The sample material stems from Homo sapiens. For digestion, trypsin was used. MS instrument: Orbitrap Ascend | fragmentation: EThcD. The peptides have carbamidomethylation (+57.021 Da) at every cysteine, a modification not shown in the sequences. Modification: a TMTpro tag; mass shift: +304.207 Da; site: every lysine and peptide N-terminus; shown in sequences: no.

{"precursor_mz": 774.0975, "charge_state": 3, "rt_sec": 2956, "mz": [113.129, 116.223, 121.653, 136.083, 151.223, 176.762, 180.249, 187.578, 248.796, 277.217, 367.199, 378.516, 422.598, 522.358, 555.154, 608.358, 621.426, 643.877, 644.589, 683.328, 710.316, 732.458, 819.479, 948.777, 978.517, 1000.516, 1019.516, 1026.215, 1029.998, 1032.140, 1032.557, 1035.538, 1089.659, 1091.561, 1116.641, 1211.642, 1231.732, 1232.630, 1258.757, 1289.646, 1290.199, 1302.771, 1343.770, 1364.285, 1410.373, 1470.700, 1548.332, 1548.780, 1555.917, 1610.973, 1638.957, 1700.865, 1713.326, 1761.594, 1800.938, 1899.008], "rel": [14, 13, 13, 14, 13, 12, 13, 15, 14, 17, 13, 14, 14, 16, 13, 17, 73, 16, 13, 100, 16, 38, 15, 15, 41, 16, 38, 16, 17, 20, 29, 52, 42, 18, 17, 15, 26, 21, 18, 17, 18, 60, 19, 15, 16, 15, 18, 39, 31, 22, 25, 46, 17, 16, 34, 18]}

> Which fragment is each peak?
683.328 is y6+ | 978.517 is y9+ +PVV | 1035.538 is y10+ +G | 1019.516 is z10+ | 1232.630 is z13+ +AAA | 1289.646 is z14+ +G | 1700.865 is z18+ | 1899.008 is z20+ +VV | 732.458 is b4+ | 522.358 is c2+ +TV | 621.426 is c3+ +V | 1089.659 is c8+ | 1231.732 is c10+ +AA | 1302.771 is c11+ +A | 1555.917 is c14+ +GPV | 1091.561 is z11+H+ | 1800.938 is z19+H+

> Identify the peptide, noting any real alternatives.
TVVQPSVGAAAGPVVPPCPGR (confidence 99%)